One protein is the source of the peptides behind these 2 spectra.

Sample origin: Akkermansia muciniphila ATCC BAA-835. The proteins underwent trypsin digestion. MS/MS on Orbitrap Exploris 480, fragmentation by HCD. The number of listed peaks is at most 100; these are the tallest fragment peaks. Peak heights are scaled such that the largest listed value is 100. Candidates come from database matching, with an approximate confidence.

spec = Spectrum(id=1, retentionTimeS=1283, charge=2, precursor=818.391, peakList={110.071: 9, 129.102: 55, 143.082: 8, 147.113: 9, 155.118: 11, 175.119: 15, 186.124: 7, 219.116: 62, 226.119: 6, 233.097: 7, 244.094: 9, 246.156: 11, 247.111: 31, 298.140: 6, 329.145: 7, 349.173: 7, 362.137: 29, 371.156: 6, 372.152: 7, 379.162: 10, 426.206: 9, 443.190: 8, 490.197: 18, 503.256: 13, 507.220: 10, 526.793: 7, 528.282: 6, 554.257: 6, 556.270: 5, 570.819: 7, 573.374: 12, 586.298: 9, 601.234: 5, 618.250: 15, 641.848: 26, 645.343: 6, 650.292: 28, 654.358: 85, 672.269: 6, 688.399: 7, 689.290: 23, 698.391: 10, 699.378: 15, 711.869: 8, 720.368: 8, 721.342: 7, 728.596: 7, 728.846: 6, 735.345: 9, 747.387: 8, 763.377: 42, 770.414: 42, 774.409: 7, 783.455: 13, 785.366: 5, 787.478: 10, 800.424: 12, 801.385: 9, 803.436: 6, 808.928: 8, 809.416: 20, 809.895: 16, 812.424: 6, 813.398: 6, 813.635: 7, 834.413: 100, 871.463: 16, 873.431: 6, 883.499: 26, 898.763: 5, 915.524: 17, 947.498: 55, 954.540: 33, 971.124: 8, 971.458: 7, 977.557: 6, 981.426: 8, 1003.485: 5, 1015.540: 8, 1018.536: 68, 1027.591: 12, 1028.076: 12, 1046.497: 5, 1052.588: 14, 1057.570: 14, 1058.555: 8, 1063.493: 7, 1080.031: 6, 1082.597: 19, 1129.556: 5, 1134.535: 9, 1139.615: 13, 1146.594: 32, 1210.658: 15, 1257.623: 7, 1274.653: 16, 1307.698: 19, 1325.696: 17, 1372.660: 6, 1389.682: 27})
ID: M(+15.99)VDQQAIALM(+15.99)QEAR
Confidence in the match: 90%
Fragment assignments: 175.119 (y1), 246.156 (y2), 503.256 (y4), 650.292 (y5), 763.377 (y6), 834.413 (y7), 947.498 (y8), 1018.536 (y9), 1146.594 (y10), 1274.653 (y11), 1389.682 (y12), 247.111 (b2), 362.137 (b3), 490.197 (b4), 618.250 (b5), 689.290 (b6), 586.298 (y5-CH4SO), 699.378 (y6-CH4SO), 770.414 (y7-CH4SO), 883.499 (y8-CH4SO), 954.540 (y9-CH4SO), 1082.597 (y10-CH4SO), 1257.623 (y11-NH3), 1372.660 (y12-NH3), 298.140 (b3-CH4SO), 554.257 (b5-CH4SO), 601.234 (b5-NH3), 672.269 (b6-NH3), 809.416 (b8-CH4SO), 219.116 (a2), 244.094 (internal DQ), 372.152 (internal DQQ), 443.190 (internal DQQA)
Probable co-eluting peptide: AAADPASHQVDIALTR (2+), giving 143.082 (b2), 329.145 (b4), 573.374 (y5), 688.399 (y6), 915.524 (y8), 1052.588 (y9), 1139.615 (y10), 1210.658 (y11), 1307.698 (y12)

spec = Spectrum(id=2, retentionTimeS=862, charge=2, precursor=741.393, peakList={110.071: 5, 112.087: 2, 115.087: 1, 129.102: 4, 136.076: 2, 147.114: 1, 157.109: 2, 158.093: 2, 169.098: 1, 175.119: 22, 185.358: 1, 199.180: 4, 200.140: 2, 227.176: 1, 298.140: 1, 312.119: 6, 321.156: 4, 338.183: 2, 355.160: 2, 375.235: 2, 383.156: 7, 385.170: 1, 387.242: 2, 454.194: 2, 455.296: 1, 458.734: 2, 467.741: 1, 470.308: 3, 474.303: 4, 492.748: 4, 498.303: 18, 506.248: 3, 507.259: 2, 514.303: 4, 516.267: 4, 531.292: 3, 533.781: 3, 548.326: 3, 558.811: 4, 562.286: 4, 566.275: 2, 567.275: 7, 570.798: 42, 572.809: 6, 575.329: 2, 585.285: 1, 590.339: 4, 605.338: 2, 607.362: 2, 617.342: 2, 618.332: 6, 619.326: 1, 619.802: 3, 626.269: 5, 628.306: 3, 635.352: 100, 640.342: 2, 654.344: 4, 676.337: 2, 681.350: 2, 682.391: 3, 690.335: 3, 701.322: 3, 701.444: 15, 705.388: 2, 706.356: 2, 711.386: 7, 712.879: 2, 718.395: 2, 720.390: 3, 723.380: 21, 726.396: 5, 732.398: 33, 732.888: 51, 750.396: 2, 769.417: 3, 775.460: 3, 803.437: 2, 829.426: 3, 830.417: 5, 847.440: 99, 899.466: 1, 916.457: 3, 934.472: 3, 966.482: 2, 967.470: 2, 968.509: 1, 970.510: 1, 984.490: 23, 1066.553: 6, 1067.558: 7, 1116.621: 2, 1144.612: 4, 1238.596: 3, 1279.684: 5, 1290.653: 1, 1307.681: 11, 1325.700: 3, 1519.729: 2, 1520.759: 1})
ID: LIDRHPDSPLYR
Confidence in the match: 90%
Fragment assignments: 175.119 (y1), 338.183 (y2), 984.490 (y8), 492.748 (y8^2+), 570.798 (y9^2+), 628.306 (y10^2+), 227.176 (b2), 498.303 (b4), 847.440 (b7), 934.472 (b8), 467.741 (b8^2+), 516.267 (b9^2+), 1144.612 (b10), 572.809 (b10^2+), 1307.681 (b11), 654.344 (b11^2+), 157.109 (y1-H2O), 158.093 (y1-NH3), 321.156 (y2-NH3), 531.292 (y4-NH3), 966.482 (y8-H2O), 967.470 (y8-NH3), 562.286 (y9-NH3^2+), 1238.596 (y10-NH3), 619.802 (y10-NH3^2+), 676.337 (y11-NH3^2+), 618.332 (b5-NH3), 829.426 (b7-H2O), 830.417 (b7-NH3), 916.457 (b8-H2O), 458.734 (b8-H2O^2+), 507.259 (b9-H2O^2+), 1290.653 (b11-NH3), 199.180 (a2), 470.308 (a4), 1116.621 (a10), 1279.684 (a11), 732.398 (p-H2O^2+), 732.888 (p-NH3^2+), 506.248 (internal DRHP), 110.071 (immonium H), 112.087 (immonium R-NH3), 136.076 (immonium Y)

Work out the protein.
Tetratricopeptide TPR_2 repeat protein (Amuc_0610, B2UPH0).

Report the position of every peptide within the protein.
MVDQQAIALMQEAR (35-48), LIDRHPDSPLYR (103-114).

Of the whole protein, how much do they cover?
Of 316 residues, they cover 26 (8%).